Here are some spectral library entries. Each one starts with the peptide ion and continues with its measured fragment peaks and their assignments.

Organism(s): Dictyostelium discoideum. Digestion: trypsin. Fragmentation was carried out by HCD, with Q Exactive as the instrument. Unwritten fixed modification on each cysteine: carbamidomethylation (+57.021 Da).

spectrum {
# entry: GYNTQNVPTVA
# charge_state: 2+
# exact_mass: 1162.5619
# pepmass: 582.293
Product m/z	RelativeIntensity	assignment
86.097	0.10
87.056	0.37	imm(N)
91.952	0.05
101.072	0.08	imm(Q)
111.137	0.05
120.082	0.06
136.076	0.52	imm(Y)
171.114	0.34	y2-18
173.129	0.20	internal-TV-28
181.098	0.72	internal-PT-18
189.124	0.68	y2
193.098	1.00	a2
199.108	0.62	internal-PT
201.124	0.28	internal-TV
214.120	0.06	internal-NV
216.098	0.21	internal-NT
221.093	0.33	b2
230.113	0.07	internal-TQ
243.110	0.07	internal-QN
280.139	0.08
280.167	0.51	internal-VPT-18
290.172	0.09	y3
298.179	0.11	internal-VPT
335.136	0.07	b3
342.178	0.09	internal-QNV
344.159	0.11	internal-NTQ
387.226	0.79	y4
435.206	0.07
436.187	0.07	b4
443.224	0.09	internal-TQNV
458.198	0.07	internal-NTQN
523.644	0.07
539.259	0.06
547.208	0.08
557.269	0.26
644.236	0.10
661.266	0.11	b6-17
678.287	0.11	b6
726.280	0.09
742.315	0.08
743.307	0.24
759.348	0.08	b7-18
760.328	0.43	b7-17
777.355	0.20	b7
958.426	0.07	b9-17
1014.217	0.07
1022.525	0.07
}
Conf.: 99%

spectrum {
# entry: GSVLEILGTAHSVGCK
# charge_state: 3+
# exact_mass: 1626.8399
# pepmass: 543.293
Product m/z	RelativeIntensity	assignment
120.081	0.07
127.051	0.06	b2-18
129.102	0.10	y1-18
130.087	0.09	y1-17
134.994	0.11
143.118	0.07	internal-LG-28
147.114	0.09	y1
171.114	0.07	internal-LG
173.130	0.09
175.120	0.09
185.165	0.14
199.182	0.34	internal-IL-28
201.123	0.08
215.140	1.00	internal-LE-28
226.119	0.89	b3-18
227.177	0.09	internal-IL
243.135	0.95	internal-LE
244.132	0.38	b3
344.167	0.11	y6^2
356.219	0.13	internal-LEI
357.217	0.12	b4
364.165	0.34	y3
404.351	0.10
416.516	0.10
458.721	0.16	y9^2
459.221	0.18	y9^2 M+1
463.237	0.11	y4
515.261	0.54	y10^2
517.243	0.11
541.347	0.17
550.271	0.18	y5
618.321	0.12
687.327	0.49	y6
693.367	0.13
758.370	0.14	y7
859.411	0.13	y8
916.423	0.71	y9
917.440	0.55
1029.521	0.41	y10
1030.509	0.19
}
Conf.: 99%

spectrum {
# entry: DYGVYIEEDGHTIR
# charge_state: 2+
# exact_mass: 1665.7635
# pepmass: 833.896
Product m/z	RelativeIntensity	assignment
120.082	0.03
129.103	1.00
136.076	0.45	imm(Y)
173.092	0.04
175.120	0.25	y1
201.087	0.04
216.135	0.08
240.136	0.06
242.187	0.09
249.160	0.08
251.104	0.67	a2
279.098	0.52	b2
303.178	0.07
336.120	0.92	b3
389.251	0.05	y3
407.194	0.20	a4
435.189	0.25	b4
515.255	0.06
520.765	0.10
545.306	0.17
583.334	0.41	y5
616.800	0.07	y10^2
635.319	0.08
673.373	0.32
692.842	0.08
698.362	0.22	y6
727.861	0.20
776.431	0.46
781.369	0.07
786.455	0.45
827.402	0.28	y7
863.959	0.09
887.487	0.07
899.544	0.41
956.445	0.60	y8
1046.608	0.47
1048.592	0.08
1066.527	0.07
1069.528	0.52	y9
1098.578	0.10
1117.651	0.20
1180.606	0.08
1231.673	0.30
1232.598	0.83	y10
1388.689	0.10	y12
1390.670	0.09
1394.730	0.08
1460.774	0.09
}
Conf.: 99%